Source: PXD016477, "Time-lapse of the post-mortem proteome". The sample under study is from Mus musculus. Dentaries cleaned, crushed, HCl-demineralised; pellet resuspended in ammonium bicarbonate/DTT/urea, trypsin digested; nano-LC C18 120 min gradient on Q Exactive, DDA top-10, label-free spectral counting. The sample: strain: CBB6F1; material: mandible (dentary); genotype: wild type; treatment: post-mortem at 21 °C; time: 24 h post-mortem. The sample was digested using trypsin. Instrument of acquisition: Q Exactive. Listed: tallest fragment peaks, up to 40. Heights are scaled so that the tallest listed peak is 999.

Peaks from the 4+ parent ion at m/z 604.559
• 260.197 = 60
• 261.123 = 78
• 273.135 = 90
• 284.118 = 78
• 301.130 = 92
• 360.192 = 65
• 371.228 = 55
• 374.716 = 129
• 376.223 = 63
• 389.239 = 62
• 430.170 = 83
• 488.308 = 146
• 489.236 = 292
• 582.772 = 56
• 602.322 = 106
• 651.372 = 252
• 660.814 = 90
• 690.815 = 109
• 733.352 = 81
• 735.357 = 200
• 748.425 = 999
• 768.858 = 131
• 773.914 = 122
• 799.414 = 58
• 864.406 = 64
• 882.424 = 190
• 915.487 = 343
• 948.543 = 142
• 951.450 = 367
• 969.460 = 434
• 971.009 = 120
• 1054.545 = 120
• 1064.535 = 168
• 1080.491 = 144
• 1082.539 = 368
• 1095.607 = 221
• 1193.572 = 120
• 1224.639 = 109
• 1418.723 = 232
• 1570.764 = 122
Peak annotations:
  260.20 y(2) +LK
  389.24 y(3) +E
  488.31 y(4) +V
  651.37 y(5) +Y
  748.43 y(6) +P
  374.72 y(6)^2+
  948.54 y(8) +SI
  1095.61 y(9) +F
  1224.64 y(10) +E
  1418.72 y(12) +GH
  773.91 y(13)^2+ +K
  915.49 y(15)^2+ +PW
  660.81 b(11)^2+
  371.23 y(3)-18
  971.01 y(16)-18^2+
  1064.54 y(17)-17^2+
  768.86 b(13)-18^2+
  261.12 PY internal
  273.14 NW-28 internal
  301.13 NW internal
  360.19 PYV internal
  430.17 NWE internal
  489.24 PYVE internal
  602.32 PYVEL internal
  735.36 PWKGHE internal
Possible peptides:
1) GVNWEPWKGHEFSIPYVELK	high
Modifications: none | Monoisotopic mass: 2414.2059 Da | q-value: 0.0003 | Organism: Mus musculus | Measured neutral mass: 2414.207 Da | Peptide ends: one end was not made by the enzyme